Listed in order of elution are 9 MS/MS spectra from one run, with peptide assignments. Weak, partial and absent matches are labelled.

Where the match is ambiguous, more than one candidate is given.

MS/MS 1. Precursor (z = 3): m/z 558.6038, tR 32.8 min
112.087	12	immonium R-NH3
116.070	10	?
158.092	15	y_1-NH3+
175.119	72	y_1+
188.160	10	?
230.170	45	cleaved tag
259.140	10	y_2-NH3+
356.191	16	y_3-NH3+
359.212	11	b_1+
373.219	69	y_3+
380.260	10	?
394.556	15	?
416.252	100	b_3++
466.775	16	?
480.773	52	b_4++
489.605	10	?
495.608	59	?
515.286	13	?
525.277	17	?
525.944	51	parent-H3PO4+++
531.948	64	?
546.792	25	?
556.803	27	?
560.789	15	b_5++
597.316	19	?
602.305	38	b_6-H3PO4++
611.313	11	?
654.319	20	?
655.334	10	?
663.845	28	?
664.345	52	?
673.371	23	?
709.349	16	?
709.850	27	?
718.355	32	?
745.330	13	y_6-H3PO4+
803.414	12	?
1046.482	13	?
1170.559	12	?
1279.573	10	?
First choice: [TMT6plex]-EK[TMT6plex]DEC[Carbamidomethyl]T[Phospho]PTR
Confidence: 99%
Runners-up: none found
Modified residues: a TMT 6/10/11-plex tag on the N-terminus, a TMT 6/10/11-plex tag on K2, carbamidomethylation on C5 and phosphorylation on T6 | Protein: U2 snRNP-associated SURP motif-containing protein (U2SURP, O15042) | Residues: 914-922

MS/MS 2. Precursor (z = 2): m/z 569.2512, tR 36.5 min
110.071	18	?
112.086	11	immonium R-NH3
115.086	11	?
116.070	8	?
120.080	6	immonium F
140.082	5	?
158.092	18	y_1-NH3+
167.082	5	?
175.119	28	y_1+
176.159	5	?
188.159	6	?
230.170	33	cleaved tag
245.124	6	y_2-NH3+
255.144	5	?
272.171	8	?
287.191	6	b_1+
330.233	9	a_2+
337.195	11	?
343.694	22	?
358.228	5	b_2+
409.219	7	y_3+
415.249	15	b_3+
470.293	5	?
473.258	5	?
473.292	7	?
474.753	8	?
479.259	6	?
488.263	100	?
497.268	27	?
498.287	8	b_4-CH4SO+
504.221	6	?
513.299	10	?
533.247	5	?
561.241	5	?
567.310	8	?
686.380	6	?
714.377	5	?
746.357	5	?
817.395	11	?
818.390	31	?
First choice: [TMT6plex]-GAGM[Oxidation]S[Phospho]FSR
Confidence: 98%
Runners-up: none found
Modified residues: a TMT 6/10/11-plex tag on the N-terminus, oxidation on M4 and phosphorylation on S5 | Protein: E3 ubiquitin-protein ligase RNF123 (RNF123, Q5XPI4) | Residues: 5-12

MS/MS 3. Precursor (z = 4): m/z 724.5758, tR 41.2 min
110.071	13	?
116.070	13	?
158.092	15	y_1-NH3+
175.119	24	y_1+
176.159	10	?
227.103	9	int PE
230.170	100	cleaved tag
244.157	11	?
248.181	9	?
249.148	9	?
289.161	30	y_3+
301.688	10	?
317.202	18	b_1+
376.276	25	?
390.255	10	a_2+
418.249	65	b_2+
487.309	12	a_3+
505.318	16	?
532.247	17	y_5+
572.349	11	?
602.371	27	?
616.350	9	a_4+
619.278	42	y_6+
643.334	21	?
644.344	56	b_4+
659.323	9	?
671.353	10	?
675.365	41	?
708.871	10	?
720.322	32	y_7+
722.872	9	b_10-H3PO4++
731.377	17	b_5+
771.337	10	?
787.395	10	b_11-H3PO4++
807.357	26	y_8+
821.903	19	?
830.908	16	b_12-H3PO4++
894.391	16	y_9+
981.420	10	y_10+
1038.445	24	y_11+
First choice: [TMT6plex]-STPESGDS[Phospho]DK[TMT6plex]ESVGSSSTSNEGGR
Confidence: 90%
Runners-up: [TMT6plex]-STPESGDSDK[TMT6plex]ES[Phospho]VGSSSTSNEGGR, 5%
Positional isomers that this scan does not fully resolve.
Modified residues: a TMT 6/10/11-plex tag on the N-terminus, phosphorylation on S8 and a TMT 6/10/11-plex tag on K10 | Protein: OTU domain-containing protein 7B (OTUD7B, Q6GQQ9) | Residues: 460-483

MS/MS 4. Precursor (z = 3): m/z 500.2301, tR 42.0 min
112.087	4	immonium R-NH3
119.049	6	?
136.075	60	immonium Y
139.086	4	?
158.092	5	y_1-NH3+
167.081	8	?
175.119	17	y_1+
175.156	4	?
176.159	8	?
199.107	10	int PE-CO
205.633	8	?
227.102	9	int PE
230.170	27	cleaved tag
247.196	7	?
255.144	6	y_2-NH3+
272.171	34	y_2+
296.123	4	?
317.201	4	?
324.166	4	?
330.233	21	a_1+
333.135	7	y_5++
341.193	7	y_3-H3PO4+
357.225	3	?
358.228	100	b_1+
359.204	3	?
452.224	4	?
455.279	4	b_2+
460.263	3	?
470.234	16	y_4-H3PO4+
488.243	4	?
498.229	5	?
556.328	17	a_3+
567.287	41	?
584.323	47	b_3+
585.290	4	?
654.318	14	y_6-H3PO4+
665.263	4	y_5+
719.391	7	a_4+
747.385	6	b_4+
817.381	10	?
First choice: [TMT6plex]-QPEYSPES[Phospho]PR
Confidence: 98%
Runners-up: none found
Modified residues: a TMT 6/10/11-plex tag on the N-terminus and phosphorylation on S8 | Protein: Coiled-coil domain-containing protein 86 (CCDC86, Q9H6F5) | Residues: 106-115

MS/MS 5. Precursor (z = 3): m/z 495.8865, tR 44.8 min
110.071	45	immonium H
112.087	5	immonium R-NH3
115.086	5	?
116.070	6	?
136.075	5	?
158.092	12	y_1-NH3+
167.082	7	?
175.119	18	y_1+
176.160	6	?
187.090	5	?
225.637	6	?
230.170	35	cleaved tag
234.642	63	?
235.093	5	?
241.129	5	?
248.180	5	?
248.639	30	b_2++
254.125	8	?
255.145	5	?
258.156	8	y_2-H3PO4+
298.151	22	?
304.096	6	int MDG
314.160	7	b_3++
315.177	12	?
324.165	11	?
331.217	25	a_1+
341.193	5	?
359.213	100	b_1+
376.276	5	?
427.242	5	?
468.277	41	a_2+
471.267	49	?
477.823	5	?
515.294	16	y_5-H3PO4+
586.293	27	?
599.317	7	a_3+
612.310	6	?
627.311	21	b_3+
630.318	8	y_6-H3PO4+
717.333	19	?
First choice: [TMT6plex]-EHMMDGVTT[Phospho]R
Confidence: 90%
Runners-up: [TMT6plex]-EHMMDGVT[Phospho]TR, 10%
Positional isomers that this scan does not fully resolve.
Modified residues: a TMT 6/10/11-plex tag on the N-terminus and phosphorylation on T9 | Protein: Protein kinase C alpha type (PRKCA, P17252) | Residues: 487-496

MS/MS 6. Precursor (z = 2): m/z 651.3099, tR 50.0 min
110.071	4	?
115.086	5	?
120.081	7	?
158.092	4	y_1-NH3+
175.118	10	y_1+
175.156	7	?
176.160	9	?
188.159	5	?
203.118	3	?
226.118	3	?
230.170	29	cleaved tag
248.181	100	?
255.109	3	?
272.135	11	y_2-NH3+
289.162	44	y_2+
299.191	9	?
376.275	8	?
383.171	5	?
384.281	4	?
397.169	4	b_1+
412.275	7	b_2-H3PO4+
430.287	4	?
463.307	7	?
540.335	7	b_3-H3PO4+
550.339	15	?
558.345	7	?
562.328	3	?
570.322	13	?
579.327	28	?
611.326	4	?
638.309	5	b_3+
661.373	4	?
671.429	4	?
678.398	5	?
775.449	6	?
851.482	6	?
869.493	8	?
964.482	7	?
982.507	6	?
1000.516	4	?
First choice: [TMT6plex]-S[Phospho]LQLM[Oxidation]DNR
Confidence: 99%
Runners-up: none found
Modified residues: a TMT 6/10/11-plex tag on the N-terminus, phosphorylation on S1 and oxidation on M5 | Protein: Dedicator of cytokinesis protein 5 (DOCK5, Q9H7D0) | Residues: 1766-1773

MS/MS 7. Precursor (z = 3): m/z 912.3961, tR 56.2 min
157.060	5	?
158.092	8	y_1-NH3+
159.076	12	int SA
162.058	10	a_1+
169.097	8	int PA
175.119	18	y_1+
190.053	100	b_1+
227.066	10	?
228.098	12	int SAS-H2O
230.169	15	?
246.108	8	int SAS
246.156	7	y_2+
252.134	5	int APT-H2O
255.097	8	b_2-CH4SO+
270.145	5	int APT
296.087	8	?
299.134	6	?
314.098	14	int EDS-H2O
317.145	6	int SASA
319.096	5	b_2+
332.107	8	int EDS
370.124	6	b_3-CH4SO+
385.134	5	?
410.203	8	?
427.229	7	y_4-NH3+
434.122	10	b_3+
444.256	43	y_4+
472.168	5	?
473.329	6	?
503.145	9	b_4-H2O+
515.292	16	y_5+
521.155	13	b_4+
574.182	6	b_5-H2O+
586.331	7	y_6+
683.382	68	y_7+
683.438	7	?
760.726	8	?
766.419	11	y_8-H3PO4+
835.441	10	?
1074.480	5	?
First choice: [Acetyl]-M[Oxidation]EDSASASLSSAAATGTSTST[Phospho]PAAPTAR
Confidence: 60%
Runners-up: [Acetyl]-M[Oxidation]EDSASASLSSAAATGTS[Phospho]TSTPAAPTAR, 10%; [Acetyl]-M[Oxidation]EDSASASLSSAAATGTST[Phospho]STPAAPTAR, 10%
Positional isomers that this scan does not fully resolve.

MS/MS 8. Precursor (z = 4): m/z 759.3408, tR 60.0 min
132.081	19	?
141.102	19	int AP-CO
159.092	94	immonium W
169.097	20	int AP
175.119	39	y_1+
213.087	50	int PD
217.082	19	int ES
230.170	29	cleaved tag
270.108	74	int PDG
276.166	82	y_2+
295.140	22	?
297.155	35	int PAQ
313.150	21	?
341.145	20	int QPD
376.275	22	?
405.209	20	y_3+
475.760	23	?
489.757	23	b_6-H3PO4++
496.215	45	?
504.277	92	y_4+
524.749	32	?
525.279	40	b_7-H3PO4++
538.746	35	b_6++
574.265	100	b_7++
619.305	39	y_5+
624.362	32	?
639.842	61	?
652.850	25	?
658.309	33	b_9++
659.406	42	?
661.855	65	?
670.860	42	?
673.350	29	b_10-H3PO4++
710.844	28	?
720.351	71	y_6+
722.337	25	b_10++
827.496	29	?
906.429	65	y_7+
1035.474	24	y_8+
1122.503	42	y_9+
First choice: [TMT6plex]-RRS[Phospho]S[Phospho]TVAPAQPDGAESEWTDVETR
Confidence: 40%
Runners-up: [TMT6plex]-RRSS[Phospho]T[Phospho]VAPAQPDGAESEWTDVETR, 35%; [TMT6plex]-RRS[Phospho]ST[Phospho]VAPAQPDGAESEWTDVETR, 20%
Positional isomers that this scan does not fully resolve.
Protein: Kinesin-like protein KIF23 (KIF23, Q02241) | Residues: 909-932

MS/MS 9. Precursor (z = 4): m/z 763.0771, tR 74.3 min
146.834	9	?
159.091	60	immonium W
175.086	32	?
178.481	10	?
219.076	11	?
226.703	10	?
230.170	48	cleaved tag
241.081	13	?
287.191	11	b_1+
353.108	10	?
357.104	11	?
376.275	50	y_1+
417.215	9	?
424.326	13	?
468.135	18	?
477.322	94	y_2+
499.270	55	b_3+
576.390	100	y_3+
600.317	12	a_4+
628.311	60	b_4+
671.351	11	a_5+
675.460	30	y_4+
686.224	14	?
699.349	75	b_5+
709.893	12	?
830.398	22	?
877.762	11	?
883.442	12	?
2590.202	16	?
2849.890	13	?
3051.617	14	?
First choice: [TMT6plex]-GPDEAM[Oxidation]EDGEEGS[Phospho]DDEAEWVVTK[TMT6plex]
Confidence: 80%
Runners-up: [TMT6plex]-GPDEAMEDGEEGS[Phospho]DDEAEW[Oxidation]VVTK[TMT6plex], 10%
Positional isomers that this scan does not fully resolve.
Protein: EH domain-containing protein 2 (EHD2, Q9NZN4) | Residues: 426-448

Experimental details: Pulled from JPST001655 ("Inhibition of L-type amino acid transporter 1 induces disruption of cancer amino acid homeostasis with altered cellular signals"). Sample species: Homo sapiens. Experimental condition: material: biliary tract cancer cells; strain: KKU-100; time: 30 min; extract: Fe(III)-IMAC phosphopeptide enrichment. The proteins underwent trypsin digestion. The experiment used Q Exactive as its mass spectrometer.